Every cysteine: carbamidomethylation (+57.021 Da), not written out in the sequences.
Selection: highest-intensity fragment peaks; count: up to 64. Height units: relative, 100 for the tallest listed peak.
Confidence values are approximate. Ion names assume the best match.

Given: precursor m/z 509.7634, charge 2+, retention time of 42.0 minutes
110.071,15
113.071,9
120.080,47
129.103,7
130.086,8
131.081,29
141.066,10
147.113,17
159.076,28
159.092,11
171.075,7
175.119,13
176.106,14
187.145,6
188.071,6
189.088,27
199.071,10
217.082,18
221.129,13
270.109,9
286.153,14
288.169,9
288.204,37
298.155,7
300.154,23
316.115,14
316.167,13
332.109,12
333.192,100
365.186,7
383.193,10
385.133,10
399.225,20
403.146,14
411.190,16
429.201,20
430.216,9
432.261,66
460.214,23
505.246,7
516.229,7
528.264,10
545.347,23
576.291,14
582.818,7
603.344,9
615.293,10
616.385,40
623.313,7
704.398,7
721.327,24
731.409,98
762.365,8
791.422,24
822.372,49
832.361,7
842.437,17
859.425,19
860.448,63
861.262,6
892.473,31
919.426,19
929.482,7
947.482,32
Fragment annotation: 147.113 is y1 +K, 333.192 is y2 +W, 432.261 is y3 +V, 545.347 is y4 +I, 616.385 is y5 +A, 731.409 is y6 +N[Deamidated], 860.448 is y7 +E, 947.482 is y8 +S, 159.076 is b2 +AS, 403.146 is b4 +EN[Deamidated], 129.103 is y1-H2O, 130.086 is y1-NH3, 316.167 is y2-NH3, 842.437 is y7-H2O, 929.482 is y8-H2O, 141.066 is b2-H2O, 270.109 is b3-H2O, 385.133 is b4-H2O, 131.081 is a2, 189.088 is int(SE-CO), 199.071 is int(SE-H2O), 217.082 is int(SE), 286.153 is int(VW), 300.154 is int(N[Deamidated]AI), 316.115 is int(EN[Deamidated]A), 332.109 is int(SEN[Deamidated]), 399.225 is int(N[Deamidated]AIV), 429.201 is int(EN[Deamidated]AI), 159.092 is Imm-W
Proposed peptide: ASEN[Deamidated]AIVWK
Estimated probability: 0.99
Theoretical neutral mass: 1017.5131 Da
Precursor error: -0.8 ppm
Intensity explained: 60%
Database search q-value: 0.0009
Protein match: AP-2 complex subunit mu (Ap2m1, P84092)
Protein positions: 346-354

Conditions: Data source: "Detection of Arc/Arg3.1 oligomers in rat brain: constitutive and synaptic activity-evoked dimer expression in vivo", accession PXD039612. The biological source of the sample is Rattus norvegicus. The digest was prepared with trypsin. Mass spectrometer: Orbitrap Exploris 480. Fragmentation method: HCD.